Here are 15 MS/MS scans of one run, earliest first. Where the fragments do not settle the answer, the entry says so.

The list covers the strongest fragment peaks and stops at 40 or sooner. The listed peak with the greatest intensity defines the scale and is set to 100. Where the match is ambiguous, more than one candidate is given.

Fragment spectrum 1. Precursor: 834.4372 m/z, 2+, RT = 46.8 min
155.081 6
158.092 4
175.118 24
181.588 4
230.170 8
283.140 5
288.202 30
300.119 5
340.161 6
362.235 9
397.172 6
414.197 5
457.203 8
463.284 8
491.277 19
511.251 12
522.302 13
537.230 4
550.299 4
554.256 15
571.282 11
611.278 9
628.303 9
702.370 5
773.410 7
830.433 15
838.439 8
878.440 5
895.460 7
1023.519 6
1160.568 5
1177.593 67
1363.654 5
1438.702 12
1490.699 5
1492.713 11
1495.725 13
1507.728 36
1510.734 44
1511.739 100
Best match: (+304.21)-GEPGGAGPIGPP(+15.99)GER
Probability correct: 75%
Annotated peaks:
155.081 6 int. PG
158.092 4 y1-NH3
175.118 24 y1
181.588 4 none
230.170 8 none
283.140 5 int. PGGA
288.202 30 none
300.119 5 int. P(+15.99)GE
340.161 6 int. PGGAG
362.235 9 b1
397.172 6 int. PP(+15.99)GE
414.197 5 none
457.203 8 y4-NH3
463.284 8 a2
491.277 19 b2
511.251 12 none
522.302 13 none
537.230 4 none
550.299 4 none
554.256 15 y5-NH3
571.282 11 y5
611.278 9 y6-NH3
628.303 9 y6
702.370 5 b5
773.410 7 b6
830.433 15 b7
838.439 8 y8
878.440 5 y9-NH3
895.460 7 y9
1023.519 6 y11
1160.568 5 y13-NH3
1177.593 67 y13
1363.654 5 none
1438.702 12 none
1490.699 5 none
1492.713 11 none
1495.725 13 none
1507.728 36 none
1510.734 44 none
1511.739 100 none

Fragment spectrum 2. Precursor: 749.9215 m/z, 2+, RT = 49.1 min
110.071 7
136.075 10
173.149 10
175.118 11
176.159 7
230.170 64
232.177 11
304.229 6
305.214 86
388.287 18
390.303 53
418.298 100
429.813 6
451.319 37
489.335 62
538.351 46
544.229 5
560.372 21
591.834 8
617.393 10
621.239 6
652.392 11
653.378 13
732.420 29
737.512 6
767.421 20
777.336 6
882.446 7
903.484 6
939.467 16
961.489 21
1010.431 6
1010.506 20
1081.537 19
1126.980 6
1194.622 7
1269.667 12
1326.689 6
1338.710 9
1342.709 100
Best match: (+304.21)-LAAGDNN(+0.98)SK(+304.21)
Probability correct: 95%
Elemental formula: C51[13C]14H109N13[15N]4O22 | Bond coverage: 8 of 8 | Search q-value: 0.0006 | Protein match: Ras GTPase-activating-like protein IQGAP1 (Iqgap1, Q9JKF1)
Annotated peaks:
110.071 7 none
136.075 10 none
173.149 10 none
175.118 11 none
176.159 7 none
230.170 64 none
232.177 11 none
304.229 6 none
305.214 86 cleaved tag
388.287 18 none
390.303 53 a1
418.298 100 b1
429.813 6 none
451.319 37 y1
489.335 62 b2
538.351 46 y2
544.229 5 none
560.372 21 b3
591.834 8 none
617.393 10 b4
621.239 6 none
652.392 11 none
653.378 13 y3
732.420 29 b5
737.512 6 none
767.421 20 y4
777.336 6 none
882.446 7 y5
903.484 6 none
939.467 16 y6
961.489 21 b7
1010.431 6 none
1010.506 20 y7
1081.537 19 y8
1126.980 6 none
1194.622 7 none
1269.667 12 none
1326.689 6 none
1338.710 9 none
1342.709 100 none

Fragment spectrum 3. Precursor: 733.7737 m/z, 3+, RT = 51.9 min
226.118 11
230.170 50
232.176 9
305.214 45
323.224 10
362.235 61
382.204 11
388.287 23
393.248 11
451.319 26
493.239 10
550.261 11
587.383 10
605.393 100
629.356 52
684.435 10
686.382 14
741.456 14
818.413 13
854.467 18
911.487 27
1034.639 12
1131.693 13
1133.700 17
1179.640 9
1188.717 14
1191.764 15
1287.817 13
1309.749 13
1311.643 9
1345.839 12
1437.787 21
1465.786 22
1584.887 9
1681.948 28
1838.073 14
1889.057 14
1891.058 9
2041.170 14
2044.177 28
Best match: (+304.21)-GPP(+15.99)GPQGPPGK(+304.21)PGK(+304.21)
Probability correct: 70%
Annotated peaks:
226.118 11 none
230.170 50 none
232.176 9 none
305.214 45 cleaved tag
323.224 10 none
362.235 61 b1
382.204 11 none
388.287 23 none
393.248 11 none
451.319 26 y1
493.239 10 int. PP(+15.99)GPQ
550.261 11 int. PP(+15.99)GPQG
587.383 10 y3-H2O
605.393 100 y3
629.356 52 b4
684.435 10 int. PPGK(+304.21)
686.382 14 none
741.456 14 int. PGK(+304.21)PG
818.413 13 none
854.467 18 b6
911.487 27 b7
1034.639 12 none
1131.693 13 none
1133.700 17 none
1179.640 9 none
1188.717 14 none
1191.764 15 y6
1287.817 13 none
1309.749 13 none
1311.643 9 none
1345.839 12 y8
1437.787 21 none
1465.786 22 none
1584.887 9 none
1681.948 28 none
1838.073 14 y13
1889.057 14 none
1891.058 9 none
2041.170 14 none
2044.177 28 none

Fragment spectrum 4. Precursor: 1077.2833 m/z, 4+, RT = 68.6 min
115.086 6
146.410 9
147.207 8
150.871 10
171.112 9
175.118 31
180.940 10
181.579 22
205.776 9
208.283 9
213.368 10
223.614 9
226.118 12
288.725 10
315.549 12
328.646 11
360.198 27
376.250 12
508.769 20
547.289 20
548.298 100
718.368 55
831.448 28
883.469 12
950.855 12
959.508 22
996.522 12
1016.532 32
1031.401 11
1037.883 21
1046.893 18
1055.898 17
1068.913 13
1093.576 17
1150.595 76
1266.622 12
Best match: (+304.21)-AGDP(+15.99)GLQGPAGAP(+15.99)GEK(+304.21)GEP(+15.99)GDDGPSGLDGPP(+15.99)GPQGLAGQR
Probability correct: 30%
Annotated peaks:
115.086 6 none
146.410 9 none
147.207 8 none
150.871 10 none
171.112 9 int. GL
175.118 31 y1
180.940 10 none
181.579 22 none
205.776 9 none
208.283 9 none
213.368 10 none
223.614 9 none
226.118 12 int. PQ
288.725 10 none
315.549 12 none
328.646 11 none
360.198 27 y3
376.250 12 b1
508.769 20 none
547.289 20 y11^2
548.298 100 b3
718.368 55 b5
831.448 28 b6
883.469 12 y9
950.855 12 none
959.508 22 b7
996.522 12 y10
1016.532 32 b8
1031.401 11 none
1037.883 21 none
1046.893 18 none
1055.898 17 none
1068.913 13 none
1093.576 17 y11
1150.595 76 y12
1266.622 12 none

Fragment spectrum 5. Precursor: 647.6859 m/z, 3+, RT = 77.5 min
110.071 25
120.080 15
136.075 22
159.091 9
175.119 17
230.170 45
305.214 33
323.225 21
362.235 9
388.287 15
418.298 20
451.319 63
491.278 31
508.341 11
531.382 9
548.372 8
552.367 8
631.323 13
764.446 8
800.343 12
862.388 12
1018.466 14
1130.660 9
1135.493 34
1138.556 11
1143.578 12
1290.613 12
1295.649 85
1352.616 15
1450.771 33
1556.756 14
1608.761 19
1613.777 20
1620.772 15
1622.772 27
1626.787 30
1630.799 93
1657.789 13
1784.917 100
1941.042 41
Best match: (+304.21)-GEPPLPEEDLSK(+304.21) with a sodium ion in place of a proton (+21.982 Da) (unlocalised)
Probability correct: 40%
Annotated peaks:
110.071 25 none
120.080 15 none
136.075 22 none
159.091 9 none
175.119 17 none
230.170 45 none
305.214 33 cleaved tag
323.225 21 none
362.235 9 b1
388.287 15 none
418.298 20 none
451.319 63 y1
491.278 31 b2
508.341 11 none
531.382 9 none
548.372 8 none
552.367 8 none
631.323 13 none
764.446 8 none
800.343 12 none
862.388 12 none
1018.466 14 none
1130.660 9 none
1135.493 34 none
1138.556 11 none
1143.578 12 y7
1290.613 12 b9
1295.649 85 none
1352.616 15 none
1450.771 33 y10
1556.756 14 none
1608.761 19 none
1613.777 20 none
1620.772 15 none
1622.772 27 none
1626.787 30 none
1630.799 93 none
1657.789 13 none
1784.917 100 none
1941.042 41 p

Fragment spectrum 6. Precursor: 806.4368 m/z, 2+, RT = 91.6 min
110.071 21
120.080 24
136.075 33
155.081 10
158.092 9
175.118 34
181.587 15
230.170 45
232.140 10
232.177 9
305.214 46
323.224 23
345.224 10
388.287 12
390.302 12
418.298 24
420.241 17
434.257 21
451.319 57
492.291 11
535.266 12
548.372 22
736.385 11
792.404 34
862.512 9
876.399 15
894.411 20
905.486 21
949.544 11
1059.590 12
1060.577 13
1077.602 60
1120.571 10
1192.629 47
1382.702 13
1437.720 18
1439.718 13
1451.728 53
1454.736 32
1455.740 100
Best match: (+304.21)-DN(+0.98)QSGSLLFIGR
Probability correct: 99%
Elemental formula: C64[13C]7H115N17[15N]2O23 | Bond coverage: 9 of 11 | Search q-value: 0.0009 | Protein match: Serpin H1 (Serpinh1, P19324)
Annotated peaks:
110.071 21 none
120.080 24 imm F
136.075 33 none
155.081 10 none
158.092 9 y1-NH3
175.118 34 y1
181.587 15 none
230.170 45 none
232.140 10 y2
232.177 9 none
305.214 46 cleaved tag
323.224 23 none
345.224 10 y3
388.287 12 none
390.302 12 none
418.298 24 none
420.241 17 b1
434.257 21 none
451.319 57 none
492.291 11 y4
535.266 12 b2
548.372 22 none
736.385 11 none
792.404 34 none
862.512 9 y8
876.399 15 b6-H2O
894.411 20 b6
905.486 21 none
949.544 11 y9
1059.590 12 y10-H2O
1060.577 13 y10-NH3
1077.602 60 y10
1120.571 10 b8
1192.629 47 y11
1382.702 13 none
1437.720 18 none
1439.718 13 none
1451.728 53 none
1454.736 32 none
1455.740 100 none

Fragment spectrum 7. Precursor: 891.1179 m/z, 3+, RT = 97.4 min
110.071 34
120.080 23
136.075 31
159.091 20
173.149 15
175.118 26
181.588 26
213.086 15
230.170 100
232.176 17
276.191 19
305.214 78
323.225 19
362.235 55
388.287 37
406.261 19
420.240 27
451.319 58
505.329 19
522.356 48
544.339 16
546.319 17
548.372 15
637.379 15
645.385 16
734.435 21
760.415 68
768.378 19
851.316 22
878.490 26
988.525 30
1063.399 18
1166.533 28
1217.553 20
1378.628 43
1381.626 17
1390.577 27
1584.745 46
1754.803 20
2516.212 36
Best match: (+304.21)-GPSVDVEVPDVDLEC(+57.02)PDAK(+304.21), carrying a sodium ion in place of a proton (+21.982 Da) at an undetermined site
Probability correct: 90%
Protein match: AHNAK nucleoprotein (Ahnak, E9Q616)
Annotated peaks:
110.071 34 none
120.080 23 none
136.075 31 none
159.091 20 none
173.149 15 none
175.118 26 none
181.588 26 none
213.086 15 none
230.170 100 none
232.176 17 none
276.191 19 none
305.214 78 cleaved tag
323.225 19 none
362.235 55 b1
388.287 37 none
406.261 19 none
420.240 27 none
451.319 58 y1
505.329 19 y2-NH3
522.356 48 y2
544.339 16 none
546.319 17 b3
548.372 15 none
637.379 15 y3
645.385 16 b4
734.435 21 y4
760.415 68 b5
768.378 19 none
851.316 22 none
878.490 26 none
988.525 30 b7
1063.399 18 none
1166.533 28 none
1217.553 20 none
1378.628 43 none
1381.626 17 none
1390.577 27 none
1584.745 46 y11
1754.803 20 none
2516.212 36 none

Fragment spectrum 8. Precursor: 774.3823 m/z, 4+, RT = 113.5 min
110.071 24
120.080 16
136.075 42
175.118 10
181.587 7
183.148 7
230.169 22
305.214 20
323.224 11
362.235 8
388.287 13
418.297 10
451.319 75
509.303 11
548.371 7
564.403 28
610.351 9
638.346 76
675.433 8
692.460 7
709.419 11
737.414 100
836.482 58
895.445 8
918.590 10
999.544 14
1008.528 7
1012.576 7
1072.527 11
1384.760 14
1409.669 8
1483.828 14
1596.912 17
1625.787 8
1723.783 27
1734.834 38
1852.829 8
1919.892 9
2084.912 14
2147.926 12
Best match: (+304.21)-GFEVVYMTEPIDEYC(+57.02)VQQLK(+304.21) + a calcium ion in place of two protons (+37.947 Da) (site open)
Probability correct: 90%
Protein match: Heat shock protein HSP 90-beta (Hsp90ab1, P11499)
Annotated peaks:
110.071 24 none
120.080 16 imm F
136.075 42 imm Y
175.118 10 none
181.587 7 none
183.148 7 none
230.169 22 none
305.214 20 cleaved tag
323.224 11 none
362.235 8 b1
388.287 13 none
418.297 10 none
451.319 75 y1
509.303 11 b2
548.371 7 none
564.403 28 y2
610.351 9 a3
638.346 76 b3
675.433 8 y3-NH3
692.460 7 y3
709.419 11 a4
737.414 100 b4
836.482 58 b5
895.445 8 none
918.590 10 none
999.544 14 b6
1008.528 7 none
1012.576 7 none
1072.527 11 none
1384.760 14 none
1409.669 8 none
1483.828 14 none
1596.912 17 none
1625.787 8 none
1723.783 27 b12
1734.834 38 y11
1852.829 8 b13
1919.892 9 none
2084.912 14 none
2147.926 12 none

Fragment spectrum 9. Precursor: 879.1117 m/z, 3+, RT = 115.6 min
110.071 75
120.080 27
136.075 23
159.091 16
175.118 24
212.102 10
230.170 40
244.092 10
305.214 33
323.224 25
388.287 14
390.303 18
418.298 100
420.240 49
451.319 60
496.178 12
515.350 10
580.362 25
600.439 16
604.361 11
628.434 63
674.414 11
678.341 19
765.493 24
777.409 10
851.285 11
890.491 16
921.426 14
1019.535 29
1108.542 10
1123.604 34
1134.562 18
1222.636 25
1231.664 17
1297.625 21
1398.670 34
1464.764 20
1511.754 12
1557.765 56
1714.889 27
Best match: (+304.21)-DPTGMDPDDIWQLSSSLK(+304.21) and a sodium ion in place of a proton (+21.982 Da), position not fixed by the fragments
Probability correct: 30%
Annotated peaks:
110.071 75 none
120.080 27 none
136.075 23 none
159.091 16 imm W
175.118 24 none
212.102 10 none
230.170 40 none
244.092 10 none
305.214 33 cleaved tag
323.224 25 none
388.287 14 none
390.303 18 none
418.298 100 none
420.240 49 b1
451.319 60 y1
496.178 12 none
515.350 10 none
580.362 25 none
600.439 16 none
604.361 11 none
628.434 63 none
674.414 11 none
678.341 19 none
765.493 24 none
777.409 10 none
851.285 11 none
890.491 16 none
921.426 14 b6
1019.535 29 none
1108.542 10 y17^2
1123.604 34 none
1134.562 18 none
1222.636 25 none
1231.664 17 none
1297.625 21 none
1398.670 34 none
1464.764 20 none
1511.754 12 none
1557.765 56 none
1714.889 27 y12

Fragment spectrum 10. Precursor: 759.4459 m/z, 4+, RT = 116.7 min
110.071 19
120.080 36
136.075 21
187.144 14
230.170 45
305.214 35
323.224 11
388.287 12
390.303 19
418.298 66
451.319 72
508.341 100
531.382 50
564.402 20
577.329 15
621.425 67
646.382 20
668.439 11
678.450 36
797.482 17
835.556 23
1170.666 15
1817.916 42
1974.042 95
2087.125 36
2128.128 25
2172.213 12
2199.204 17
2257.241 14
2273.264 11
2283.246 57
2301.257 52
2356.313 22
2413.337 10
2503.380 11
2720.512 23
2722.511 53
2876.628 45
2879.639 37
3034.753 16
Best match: (+304.21)-IIFPAAEDK(+304.21)DQDLITIIGK(+304.21), carrying a sodium ion in place of a proton (+21.982 Da) at an undetermined site
Probability correct: 90%
Protein match: Vigilin (Hdlbp, Q8VDJ3)
Annotated peaks:
110.071 19 none
120.080 36 imm F
136.075 21 none
187.144 14 none
230.170 45 none
305.214 35 cleaved tag
323.224 11 none
388.287 12 none
390.303 19 a1
418.298 66 b1
451.319 72 y1
508.341 100 y2
531.382 50 b2
564.402 20 none
577.329 15 none
621.425 67 y3
646.382 20 none
668.439 11 none
678.450 36 b3
797.482 17 b9^2
835.556 23 y5
1170.666 15 none
1817.916 42 none
1974.042 95 b12
2087.125 36 b13
2128.128 25 none
2172.213 12 y14-NH3
2199.204 17 none
2257.241 14 none
2273.264 11 a15
2283.246 57 b15-H2O
2301.257 52 b15
2356.313 22 none
2413.337 10 none
2503.380 11 none
2720.512 23 none
2722.511 53 none
2876.628 45 none
2879.639 37 none
3034.753 16 p

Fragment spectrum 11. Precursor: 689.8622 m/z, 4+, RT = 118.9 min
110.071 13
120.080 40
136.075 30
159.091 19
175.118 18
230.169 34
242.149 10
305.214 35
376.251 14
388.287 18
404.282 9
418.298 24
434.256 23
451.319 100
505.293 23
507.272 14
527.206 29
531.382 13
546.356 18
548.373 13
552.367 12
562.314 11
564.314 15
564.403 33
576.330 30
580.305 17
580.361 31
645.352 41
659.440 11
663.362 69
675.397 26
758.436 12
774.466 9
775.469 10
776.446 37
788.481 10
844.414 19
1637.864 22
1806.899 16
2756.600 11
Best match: (+304.21)-EAASILQELQVETYGSMEK(+304.21) with a sodium ion in place of a proton (+21.982 Da) (unlocalised)
Probability correct: 40%
Annotated peaks:
110.071 13 none
120.080 40 none
136.075 30 imm Y
159.091 19 none
175.118 18 none
230.169 34 none
242.149 10 int. LQ
305.214 35 cleaved tag
376.251 14 none
388.287 18 none
404.282 9 none
418.298 24 none
434.256 23 b1
451.319 100 y1
505.293 23 b2
507.272 14 none
527.206 29 none
531.382 13 none
546.356 18 none
548.373 13 none
552.367 12 none
562.314 11 none
564.314 15 none
564.403 33 none
576.330 30 b3
580.305 17 none
580.361 31 y2
645.352 41 b4-H2O
659.440 11 none
663.362 69 b4
675.397 26 none
758.436 12 b5-H2O
774.466 9 none
775.469 10 none
776.446 37 b5
788.481 10 none
844.414 19 none
1637.864 22 b12
1806.899 16 none
2756.600 11 none

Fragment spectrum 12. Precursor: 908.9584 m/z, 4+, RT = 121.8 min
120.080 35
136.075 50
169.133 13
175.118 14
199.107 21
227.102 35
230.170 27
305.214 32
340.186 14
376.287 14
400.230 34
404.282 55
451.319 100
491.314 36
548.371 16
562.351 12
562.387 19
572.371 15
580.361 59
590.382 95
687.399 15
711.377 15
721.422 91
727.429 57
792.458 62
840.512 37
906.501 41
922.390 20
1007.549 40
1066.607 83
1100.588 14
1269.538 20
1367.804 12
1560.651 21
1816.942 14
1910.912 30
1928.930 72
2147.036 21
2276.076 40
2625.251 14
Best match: (+304.21)-VSVMANTPSGPVEAFDFAEYQPELFEK(+304.21), carrying a sodium ion in place of a proton (+21.982 Da) at an undetermined site
Probability correct: 90%
Protein match: Collagen alpha-3(VI) chain (Col6a3, E9PWQ3)
Annotated peaks:
120.080 35 imm F
136.075 50 imm Y
169.133 13 none
175.118 14 none
199.107 21 int. TP
227.102 35 int. PE
230.170 27 none
305.214 32 cleaved tag
340.186 14 int. PEL
376.287 14 a1
400.230 34 none
404.282 55 b1
451.319 100 y1
491.314 36 b2
548.371 16 none
562.351 12 y2-H2O
562.387 19 a3
572.371 15 b3-H2O
580.361 59 y2
590.382 95 b3
687.399 15 none
711.377 15 none
721.422 91 b4
727.429 57 y3
792.458 62 b5
840.512 37 y4
906.501 41 b6
922.390 20 none
1007.549 40 b7
1066.607 83 y6
1100.588 14 none
1269.538 20 none
1367.804 12 none
1560.651 21 none
1816.942 14 none
1910.912 30 b16-H2O
1928.930 72 b16
2147.036 21 b18
2276.076 40 b19
2625.251 14 none

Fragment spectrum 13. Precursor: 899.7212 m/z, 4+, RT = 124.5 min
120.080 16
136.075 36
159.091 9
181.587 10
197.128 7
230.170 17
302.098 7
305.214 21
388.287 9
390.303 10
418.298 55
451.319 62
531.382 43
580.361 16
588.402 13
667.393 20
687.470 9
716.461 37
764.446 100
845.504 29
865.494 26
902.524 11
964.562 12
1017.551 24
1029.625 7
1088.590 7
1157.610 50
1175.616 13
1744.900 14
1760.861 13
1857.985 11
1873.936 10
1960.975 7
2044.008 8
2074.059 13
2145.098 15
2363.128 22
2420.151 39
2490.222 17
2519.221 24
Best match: (+304.21)-ILGQEGDASYLASEISTWDGVIVTPSEK(+304.21), carrying a sodium ion in place of a proton (+21.982 Da) at an undetermined site
Probability correct: 90%
Protein match: Interleukin enhancer-binding factor 2 (Ilf2, Q9CXY6)
Annotated peaks:
120.080 16 none
136.075 36 imm Y
159.091 9 imm W
181.587 10 none
197.128 7 none
230.170 17 none
302.098 7 int. EGD
305.214 21 cleaved tag
388.287 9 none
390.303 10 a1
418.298 55 b1
451.319 62 y1
531.382 43 b2
580.361 16 y2
588.402 13 b3
667.393 20 y3
687.470 9 none
716.461 37 b4
764.446 100 y4
845.504 29 b5
865.494 26 y5
902.524 11 b6
964.562 12 y6
1017.551 24 b7
1029.625 7 none
1088.590 7 b8
1157.610 50 b9-H2O
1175.616 13 b9
1744.900 14 none
1760.861 13 b14
1857.985 11 none
1873.936 10 b15
1960.975 7 b16
2044.008 8 b17-H2O
2074.059 13 y16
2145.098 15 y17
2363.128 22 b19
2420.151 39 b20
2490.222 17 none
2519.221 24 b21

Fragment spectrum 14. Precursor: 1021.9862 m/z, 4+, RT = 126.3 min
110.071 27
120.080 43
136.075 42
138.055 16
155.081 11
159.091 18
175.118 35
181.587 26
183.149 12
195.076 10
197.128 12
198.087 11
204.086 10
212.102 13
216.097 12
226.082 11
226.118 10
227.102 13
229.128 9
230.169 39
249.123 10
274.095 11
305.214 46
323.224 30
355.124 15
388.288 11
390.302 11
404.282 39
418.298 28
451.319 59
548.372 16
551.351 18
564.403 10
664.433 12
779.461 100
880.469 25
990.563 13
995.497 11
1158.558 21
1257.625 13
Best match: (+304.21)-VFLDPNQYQQDMTNTIQN(+0.98)GAEDVYDTFNVIMR
Probability correct: 60%
Not ruled out: (+304.21)-VFLDPNQYQQDMTN(+0.98)TIQNGAEDVYDTFNVIMR (15%)
Annotated peaks (top candidate):
110.071 27 none
120.080 43 imm F
136.075 42 imm Y
138.055 16 none
155.081 11 none
159.091 18 none
175.118 35 y1
181.587 26 none
183.149 12 none
195.076 10 none
197.128 12 none
198.087 11 int. TN-H2O
204.086 10 none
212.102 13 int. PN
216.097 12 int. TN
226.082 11 none
226.118 10 none
227.102 13 none
229.128 9 none
230.169 39 none
249.123 10 int. TF
274.095 11 none
305.214 46 cleaved tag
323.224 30 none
355.124 15 none
388.288 11 none
390.302 11 none
404.282 39 b1
418.298 28 none
451.319 59 none
548.372 16 none
551.351 18 b2
564.403 10 none
664.433 12 b3
779.461 100 b4
880.469 25 y7
990.563 13 b6
995.497 11 y8
1158.558 21 y9
1257.625 13 y10

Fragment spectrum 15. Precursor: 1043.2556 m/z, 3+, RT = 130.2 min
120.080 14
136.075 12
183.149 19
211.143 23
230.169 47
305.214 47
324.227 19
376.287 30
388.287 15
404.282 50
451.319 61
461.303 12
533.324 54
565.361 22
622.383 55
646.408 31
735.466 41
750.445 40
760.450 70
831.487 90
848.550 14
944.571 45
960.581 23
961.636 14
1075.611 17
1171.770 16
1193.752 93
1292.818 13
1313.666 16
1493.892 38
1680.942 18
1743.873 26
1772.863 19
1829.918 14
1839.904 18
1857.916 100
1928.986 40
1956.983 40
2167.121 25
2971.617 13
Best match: (+304.21)-VELNALMTDETISNVPILILGNK(+304.21) plus a sodium ion in place of a proton (+21.982 Da), site not determined
Probability correct: 90%
Protein match: Small COPII coat GTPase SAR1A (Sar1a, P36536)
Annotated peaks:
120.080 14 none
136.075 12 none
183.149 19 int. PI-CO
211.143 23 int. PI
230.169 47 none
305.214 47 cleaved tag
324.227 19 int. PIL
376.287 30 a1
388.287 15 none
404.282 50 b1
451.319 61 y1
461.303 12 none
533.324 54 b2
565.361 22 y2
622.383 55 y3
646.408 31 b3
735.466 41 y4
750.445 40 none
760.450 70 b4
831.487 90 b5
848.550 14 y5
944.571 45 b6
960.581 23 none
961.636 14 y6
1075.611 17 b7
1171.770 16 y8
1193.752 93 none
1292.818 13 none
1313.666 16 none
1493.892 38 none
1680.942 18 none
1743.873 26 b13
1772.863 19 none
1829.918 14 a14
1839.904 18 b14-H2O
1857.916 100 b14
1928.986 40 a15
1956.983 40 b15
2167.121 25 b17
2971.617 13 none

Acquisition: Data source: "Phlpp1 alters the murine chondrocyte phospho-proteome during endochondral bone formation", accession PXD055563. The biological material was derived from Mus musculus. Conditions of this sample: material: chondrocytes; extract: total protein (unenriched); fraction: 02. Proteins were proteolysed with trypsin. The instrument in this experiment was Orbitrap Fusion Lumos.